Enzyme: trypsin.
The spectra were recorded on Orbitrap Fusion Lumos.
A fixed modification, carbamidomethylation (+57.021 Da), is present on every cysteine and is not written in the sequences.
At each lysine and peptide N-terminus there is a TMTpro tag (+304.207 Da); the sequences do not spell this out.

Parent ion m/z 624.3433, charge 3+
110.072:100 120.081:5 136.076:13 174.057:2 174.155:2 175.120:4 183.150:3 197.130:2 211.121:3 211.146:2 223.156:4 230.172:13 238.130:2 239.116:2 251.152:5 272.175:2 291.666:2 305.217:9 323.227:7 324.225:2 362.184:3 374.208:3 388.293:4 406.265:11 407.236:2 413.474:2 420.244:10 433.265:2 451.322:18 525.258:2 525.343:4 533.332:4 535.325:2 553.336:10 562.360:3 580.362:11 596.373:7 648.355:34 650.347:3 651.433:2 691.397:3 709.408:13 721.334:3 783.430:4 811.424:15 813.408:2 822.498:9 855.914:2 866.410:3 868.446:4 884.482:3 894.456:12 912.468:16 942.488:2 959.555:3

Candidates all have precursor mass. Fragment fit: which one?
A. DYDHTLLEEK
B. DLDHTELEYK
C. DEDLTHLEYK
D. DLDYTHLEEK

D - DLDYTHLEEK.

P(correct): 99%
What each peak is:
  451.322 y1
  580.362 y2
  709.408 y3
  822.498 y4
  959.555 y5
  420.244 b1
  533.332 b2
  648.355 b3
  811.424 b4
  912.468 b5
  562.360 y2-18
  691.397 y3-18
  894.456 b5-18
  783.430 a4
  211.121 TH-28 internal
  223.156 HL-28 internal
  239.116 TH internal
  251.152 HL internal
  110.072 immonium H
  136.076 immonium Y
  305.217 tag ion